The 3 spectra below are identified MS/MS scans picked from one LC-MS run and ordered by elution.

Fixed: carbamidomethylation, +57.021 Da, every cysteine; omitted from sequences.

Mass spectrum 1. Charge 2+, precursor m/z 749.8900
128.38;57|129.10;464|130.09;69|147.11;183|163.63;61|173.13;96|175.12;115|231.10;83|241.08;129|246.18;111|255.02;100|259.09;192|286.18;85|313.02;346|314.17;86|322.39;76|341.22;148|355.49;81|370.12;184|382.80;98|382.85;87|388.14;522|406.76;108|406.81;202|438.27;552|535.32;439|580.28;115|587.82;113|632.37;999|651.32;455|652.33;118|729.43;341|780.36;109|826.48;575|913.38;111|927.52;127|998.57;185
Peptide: EEEIATPPPPPPPK
Match confidence: 99%
Fragment ions: 129.10 y1-H2O, 130.09 y1-NH3, 147.11 y1, 231.10 a2, 241.08 b2-H2O, 259.09 b2, 314.17 int(EIA), 341.22 y3, 370.12 b3-H2O, 388.14 b3, 438.27 y4, 535.32 y5, 632.37 y6, 729.43 y7, 826.48 y8, 927.52 y9, 998.57 y10

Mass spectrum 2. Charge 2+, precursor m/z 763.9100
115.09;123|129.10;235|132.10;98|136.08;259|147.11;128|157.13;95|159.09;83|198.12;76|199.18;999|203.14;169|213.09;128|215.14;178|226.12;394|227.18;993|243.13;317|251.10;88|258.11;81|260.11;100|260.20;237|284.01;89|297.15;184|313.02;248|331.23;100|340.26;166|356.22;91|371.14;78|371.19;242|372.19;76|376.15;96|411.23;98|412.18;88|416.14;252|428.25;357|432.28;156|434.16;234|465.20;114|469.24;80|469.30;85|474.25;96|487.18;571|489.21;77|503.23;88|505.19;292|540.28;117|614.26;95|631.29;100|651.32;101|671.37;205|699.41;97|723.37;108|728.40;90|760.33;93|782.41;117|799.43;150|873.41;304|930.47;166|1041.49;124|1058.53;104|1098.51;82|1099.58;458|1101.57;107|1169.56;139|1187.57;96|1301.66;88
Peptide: LILEQMQKDPQAL
Match confidence: 90%
Fragment ions: 132.10 y1, 199.18 a2, 203.14 y2, 227.18 b2, 297.15 int(PQA), 340.26 b3, 356.22 int(ILE), 371.19 int(LEQ), 372.19 int(QKD), 411.23 y4-NH3, 412.18 int(DPQA), 428.25 y4, 469.24 int(QKDP), 469.30 b4, 671.37 y6, 728.40 b6, 782.41 y7-NH3, 799.43 y7, 930.47 y8, 1058.53 y9, 1099.58 b9, 1169.56 y10-H2O, 1187.57 y10

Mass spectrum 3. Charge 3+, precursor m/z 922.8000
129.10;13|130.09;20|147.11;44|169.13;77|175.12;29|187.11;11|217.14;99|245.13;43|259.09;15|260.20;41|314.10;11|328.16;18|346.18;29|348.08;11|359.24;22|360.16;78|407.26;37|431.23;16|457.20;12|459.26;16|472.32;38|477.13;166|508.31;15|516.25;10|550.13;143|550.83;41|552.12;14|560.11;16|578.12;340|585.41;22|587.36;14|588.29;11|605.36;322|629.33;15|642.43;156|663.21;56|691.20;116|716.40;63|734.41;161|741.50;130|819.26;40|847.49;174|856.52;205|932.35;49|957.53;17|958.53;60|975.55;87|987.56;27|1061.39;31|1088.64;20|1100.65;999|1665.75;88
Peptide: [+42.0106]-LEFQLALKDCEECIQLEPTFIK
Match confidence: 90%
Fragment ions: 129.10 y1-H2O, 130.09 y1-NH3, 147.11 y1, 260.20 y2, 328.16 int(PTF-H2O), 346.18 int(PTF), 407.26 y3, 459.26 int(PTFI), 508.31 y4, 587.36 y5-H2O, 605.36 y5, 716.40 y6-H2O, 734.41 y6, 847.49 y7, 957.53 y8-H2O, 958.53 y8-NH3, 975.55 y8, 1088.64 y9

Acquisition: Origin (species): Homo sapiens. Peptides were fragmented with HCD.